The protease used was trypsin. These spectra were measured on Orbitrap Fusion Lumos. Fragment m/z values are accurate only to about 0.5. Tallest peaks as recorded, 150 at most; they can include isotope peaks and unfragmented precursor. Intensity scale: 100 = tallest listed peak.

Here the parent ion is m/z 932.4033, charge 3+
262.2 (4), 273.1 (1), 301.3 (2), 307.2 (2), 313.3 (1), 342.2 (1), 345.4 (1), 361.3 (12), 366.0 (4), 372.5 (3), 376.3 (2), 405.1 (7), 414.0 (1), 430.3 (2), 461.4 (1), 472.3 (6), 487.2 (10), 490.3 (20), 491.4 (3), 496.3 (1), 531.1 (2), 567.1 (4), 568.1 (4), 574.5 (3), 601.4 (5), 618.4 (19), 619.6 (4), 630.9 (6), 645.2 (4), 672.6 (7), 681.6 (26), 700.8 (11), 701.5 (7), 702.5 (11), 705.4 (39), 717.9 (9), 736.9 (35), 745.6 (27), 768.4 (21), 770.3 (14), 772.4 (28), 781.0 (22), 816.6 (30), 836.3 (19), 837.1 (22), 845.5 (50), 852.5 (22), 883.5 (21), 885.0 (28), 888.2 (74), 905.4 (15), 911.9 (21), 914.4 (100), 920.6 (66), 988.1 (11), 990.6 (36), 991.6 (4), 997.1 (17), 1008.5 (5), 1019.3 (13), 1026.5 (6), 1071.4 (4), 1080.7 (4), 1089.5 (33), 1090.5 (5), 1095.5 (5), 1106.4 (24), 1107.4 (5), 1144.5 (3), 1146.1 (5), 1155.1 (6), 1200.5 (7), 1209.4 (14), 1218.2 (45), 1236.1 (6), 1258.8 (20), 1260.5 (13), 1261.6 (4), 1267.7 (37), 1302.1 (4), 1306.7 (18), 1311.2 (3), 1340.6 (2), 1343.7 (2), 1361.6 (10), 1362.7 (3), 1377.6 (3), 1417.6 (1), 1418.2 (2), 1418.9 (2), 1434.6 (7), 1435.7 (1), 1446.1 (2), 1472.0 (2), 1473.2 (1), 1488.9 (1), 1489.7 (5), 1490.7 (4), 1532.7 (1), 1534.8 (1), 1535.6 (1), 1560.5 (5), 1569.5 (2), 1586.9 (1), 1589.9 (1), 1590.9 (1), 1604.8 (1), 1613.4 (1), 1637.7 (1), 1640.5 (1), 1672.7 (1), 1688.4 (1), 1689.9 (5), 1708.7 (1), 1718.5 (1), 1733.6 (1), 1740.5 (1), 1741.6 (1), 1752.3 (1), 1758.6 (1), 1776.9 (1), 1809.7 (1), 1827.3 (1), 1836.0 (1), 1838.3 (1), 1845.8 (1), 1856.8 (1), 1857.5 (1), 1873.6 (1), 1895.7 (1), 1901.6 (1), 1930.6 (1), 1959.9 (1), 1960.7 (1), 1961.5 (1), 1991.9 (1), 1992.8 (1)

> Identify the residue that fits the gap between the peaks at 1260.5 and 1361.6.
The step is 101.1; threonine (T) has residue mass 101.0 and matches it.

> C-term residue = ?
It is arginine (R).

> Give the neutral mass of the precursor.
2794.188 Da, found by subtracting 1.00728 from the m/z and multiplying the difference by 3.

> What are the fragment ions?
262.2 y2 +SR, 361.3 y3 +V, 490.3 y4 +E, 705.4 y6 +SQ, 852.5 y7 +F, 1019.3 y8 +S(ph), 1106.4 y9 +S, 1306.7 y11 +AE, 1377.6 y12 +A, 1434.6 y13 +G, 717.9 y13^2+, 1535.6 y14 +T, 768.4 y14^2+, 990.6 y19^2+, 1155.1 y22^2+ +SQN, 487.2 b3 +(tmt)-AAD, 702.5 b5 +SQ, 1260.5 b11, 1361.6 b12 +T, 681.6 b12^2+, 1489.7 b14 +GA, 745.6 b14^2+, 781.0 b15^2+ +A, 1689.9 b16 +E, 845.5 b16^2+, 1218.2 b22^2+, 1267.7 b23^2+ +V, 1311.2 b24^2+ +S, 472.3 y4-H2O, 601.4 y5-NH3, 1008.5 y9-H3PO4, 1146.1 y22-H2O^2+, 700.8 b13-H2O^2+, 836.3 b16-H2O^2+, 1845.8 b18-H3PO4, 997.1 b19-H3PO4^2+, 1144.5 b21-H2O^2+, 1258.8 b23-H2O^2+, 1302.1 b24-H2O^2+, 618.4 y5 or y10^2+, 816.6 b6 or y15-H2O^2+, 1089.5 b9 or b20^2+, 491.4 y4 M+1, 1107.4 y9 M+1, 1261.6 b11 M+1, 1362.7 b12 M+1, 1435.7 y13 M+1, 1490.7 b14 M+1

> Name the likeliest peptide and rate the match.
(tmt)-AADSQNSGEGNTGAAESS(ph)FSQEVSR - probable, 85%; else (tmt)-AADSQNSGEGNTGAAES(ph)SFSQEVSR - unlikely, 15%
Localization is not certain.